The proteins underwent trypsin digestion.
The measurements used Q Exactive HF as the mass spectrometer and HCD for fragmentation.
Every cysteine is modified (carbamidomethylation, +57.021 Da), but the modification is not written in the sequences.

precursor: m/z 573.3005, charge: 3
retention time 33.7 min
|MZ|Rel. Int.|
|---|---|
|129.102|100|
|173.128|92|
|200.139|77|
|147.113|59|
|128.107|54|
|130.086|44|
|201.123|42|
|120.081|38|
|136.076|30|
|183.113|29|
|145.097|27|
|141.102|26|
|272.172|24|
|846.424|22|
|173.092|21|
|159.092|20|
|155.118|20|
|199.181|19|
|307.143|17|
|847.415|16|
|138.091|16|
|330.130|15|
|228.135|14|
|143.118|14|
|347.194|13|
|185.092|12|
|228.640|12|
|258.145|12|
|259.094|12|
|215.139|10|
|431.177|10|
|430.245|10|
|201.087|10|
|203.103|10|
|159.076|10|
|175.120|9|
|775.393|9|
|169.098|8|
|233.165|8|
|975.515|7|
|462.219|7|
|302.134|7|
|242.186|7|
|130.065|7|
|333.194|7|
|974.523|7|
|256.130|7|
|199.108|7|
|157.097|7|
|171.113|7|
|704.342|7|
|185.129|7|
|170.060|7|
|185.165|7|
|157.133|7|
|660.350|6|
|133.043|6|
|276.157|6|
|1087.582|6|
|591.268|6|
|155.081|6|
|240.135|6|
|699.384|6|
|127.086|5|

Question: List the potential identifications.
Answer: ATTVEELKAALEDAEK
Match confidence: high

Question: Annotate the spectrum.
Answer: 129.102 -> y1-H2O, 147.113 -> y1, 130.086 -> y1-NH3, 145.097 -> a2, 846.424 -> y8, 173.092 -> b2, 347.194 -> y3, 258.145 -> y2-H2O, 775.393 -> y7, 462.219 -> y4, 974.523 -> y9, 256.130 -> b3-H2O, 704.342 -> y6, 276.157 -> y2, 1087.582 -> y10, 591.268 -> y5, 155.081 -> b2-H2O

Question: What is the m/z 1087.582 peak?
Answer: m/z 1087.582 is assigned as y10, that is, the last 10 residues (LKAALEDAEK), charge 1+.

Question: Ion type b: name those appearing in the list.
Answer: b2.

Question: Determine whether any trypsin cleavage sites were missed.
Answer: 1 (after K8).

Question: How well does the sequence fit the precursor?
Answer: That is an error of +0.9 ppm, since the calculated m/z is 573.3000.